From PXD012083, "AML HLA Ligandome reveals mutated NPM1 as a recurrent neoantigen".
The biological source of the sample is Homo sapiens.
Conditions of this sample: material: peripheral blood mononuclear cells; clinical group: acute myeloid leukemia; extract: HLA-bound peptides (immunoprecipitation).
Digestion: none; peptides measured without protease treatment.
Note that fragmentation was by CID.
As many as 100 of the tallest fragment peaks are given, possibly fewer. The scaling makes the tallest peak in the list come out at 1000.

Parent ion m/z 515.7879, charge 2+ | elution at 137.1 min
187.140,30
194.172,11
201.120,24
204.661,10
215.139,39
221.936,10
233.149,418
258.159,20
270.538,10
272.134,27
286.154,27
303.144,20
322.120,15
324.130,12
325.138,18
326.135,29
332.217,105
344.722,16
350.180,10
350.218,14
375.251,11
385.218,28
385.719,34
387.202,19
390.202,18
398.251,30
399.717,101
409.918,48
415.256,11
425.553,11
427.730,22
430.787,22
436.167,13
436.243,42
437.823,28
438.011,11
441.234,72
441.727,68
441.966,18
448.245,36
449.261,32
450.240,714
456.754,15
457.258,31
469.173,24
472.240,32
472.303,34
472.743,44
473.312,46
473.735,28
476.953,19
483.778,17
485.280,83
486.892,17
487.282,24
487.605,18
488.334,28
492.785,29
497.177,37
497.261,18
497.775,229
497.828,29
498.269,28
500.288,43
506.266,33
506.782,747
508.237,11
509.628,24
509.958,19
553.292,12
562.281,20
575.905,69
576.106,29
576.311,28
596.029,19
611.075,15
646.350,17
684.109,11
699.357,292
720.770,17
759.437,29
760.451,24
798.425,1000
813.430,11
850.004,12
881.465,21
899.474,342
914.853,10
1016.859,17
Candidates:
1) DRLQWVTI - 0.95
Calculated mass: 1029.5607 Da; Precursor mass error: +0.5 ppm; Bond coverage: 5 of 7; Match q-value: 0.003; Protein's organism: Homo sapiens; Order not shown by the fragments: D1-R2, Q4-W5
Peak labels: y(2)-H2O 215.139 | y(2) 233.149 | int WV-CO 258.159 | b(2) 272.134 | int WV 286.154 | y(3) 332.217 | b(5)++ 350.180 | b(3) 385.218 | int WVT 387.202 | int RLQ 398.251 | b(6)++ 399.717 | b(7)-H2O++ 441.234 | b(7)-NH3++ 441.727 | b(7)++ 450.240 | y(4)-H2O 500.288 | prec-H2O++ 506.782 | y(5) 646.350 | b(5) 699.357 | y(6) 759.437 | b(6) 798.425 | b(7)-H2O 881.465 | b(7) 899.474